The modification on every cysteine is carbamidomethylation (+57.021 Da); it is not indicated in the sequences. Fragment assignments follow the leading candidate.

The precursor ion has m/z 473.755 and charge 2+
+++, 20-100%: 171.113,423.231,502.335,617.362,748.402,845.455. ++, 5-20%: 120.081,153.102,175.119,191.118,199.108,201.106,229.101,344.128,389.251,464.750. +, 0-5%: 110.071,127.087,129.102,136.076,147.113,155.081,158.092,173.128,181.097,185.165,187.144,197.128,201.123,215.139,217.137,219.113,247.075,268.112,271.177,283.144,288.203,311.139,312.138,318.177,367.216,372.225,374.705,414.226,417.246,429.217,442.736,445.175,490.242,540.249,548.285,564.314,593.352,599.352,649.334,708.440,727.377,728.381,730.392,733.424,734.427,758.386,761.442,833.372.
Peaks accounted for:
* 175.12 = y1 +R
* 288.20 = y2 +I
* 389.25 = y3 +T
* 502.34 = y4 +L
* 617.36 = y5 +D
* 748.40 = y6 +M
* 374.71 = y6^2+
* 845.46 = y7 +P
* 423.23 = y7^2+
* 199.11 = b2 +TP
* 445.18 = b4 +MD
* 158.09 = y1-NH3
* 271.18 = y2-NH3
* 372.23 = y3-NH3
* 599.35 = y5-H2O
* 730.39 = y6-H2O
* 414.23 = y7-H2O^2+
* 181.10 = b2-H2O
* 312.14 = b3-H2O
* 540.25 = b5-H2O
* 171.11 = a2
* 464.75 = p-H2O^2+
* 187.14 = int. LT-CO
* 197.13 = int. LT-H2O
* 201.11 = int. PM-CO
* 215.14 = int. LT
* 229.10 = int. PM
* 247.08 = int. MD
* 344.13 = int. PMD
Putative peptide: TPMDLTIR
How sure: 0.99
Calculated monoisotopic mass: 945.4954 Da | Explained intensity: 82% | Measured neutral mass: 945.495 Da | Order not shown by the fragments: none

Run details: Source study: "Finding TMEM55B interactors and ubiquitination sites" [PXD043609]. Species sampled: Homo sapiens. Experimental condition: strain: U2OS; material: cells; genotype: overexpression of TMEM55B-GFP; extract: GFP immunoprecipitation, gel bands. Enzymatic digestion was performed using trypsin. Precursors were fragmented using HCD; instrument: Orbitrap Fusion Lumos.